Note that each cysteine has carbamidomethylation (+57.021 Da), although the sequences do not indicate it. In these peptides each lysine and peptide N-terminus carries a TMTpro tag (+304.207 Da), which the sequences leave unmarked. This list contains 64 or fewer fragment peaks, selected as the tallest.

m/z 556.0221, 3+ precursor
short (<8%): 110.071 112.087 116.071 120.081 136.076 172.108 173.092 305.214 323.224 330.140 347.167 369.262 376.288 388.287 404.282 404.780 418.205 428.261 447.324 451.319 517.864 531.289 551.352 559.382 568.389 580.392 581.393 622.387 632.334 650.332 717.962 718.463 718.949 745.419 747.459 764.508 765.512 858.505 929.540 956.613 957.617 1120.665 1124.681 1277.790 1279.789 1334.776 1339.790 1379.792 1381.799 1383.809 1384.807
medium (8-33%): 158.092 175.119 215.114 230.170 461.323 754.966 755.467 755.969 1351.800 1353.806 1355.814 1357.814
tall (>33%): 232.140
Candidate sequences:
1. KALLTLADGR 99%
Formula: C62[13C]14H134N16[15N]4O20
Mass error: +0.6 ppm
Matched intensity: 43%
Bonds covered: 9 of 9
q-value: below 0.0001
Protein match: Annexin A3 (ANXA3, P12429)
Precursor neutral mass: 1665.044 Da
Residues whose order the peaks leave open: none
Peak labels:
ion	m/z
y1	175.119
y2	232.140
y3	347.167
y4	418.205
y5	531.289
y6	632.334
y7	745.419
y8	858.505
y9	929.540
b1(2+)	369.262
b2(2+)	404.780
b3(2+)	461.323
b4(2+)	517.864
b5(2+)	568.389
b8(2+)	717.962
y1-17	158.092
y2-17	215.114
y3-17	330.140
b5-18(2+)	559.382
imm(R-17)	112.087
whole tag	305.214
b8(2+) isotope	718.463

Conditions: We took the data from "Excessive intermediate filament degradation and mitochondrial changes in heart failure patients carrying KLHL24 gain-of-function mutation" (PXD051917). This one is from Homo sapiens. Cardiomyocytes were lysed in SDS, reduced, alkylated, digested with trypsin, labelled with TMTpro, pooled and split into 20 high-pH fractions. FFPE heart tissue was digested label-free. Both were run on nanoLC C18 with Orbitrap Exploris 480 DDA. enzyme=trypsin. For these measurements the instrument was Orbitrap Exploris 480 and fragmentation was done by HCD.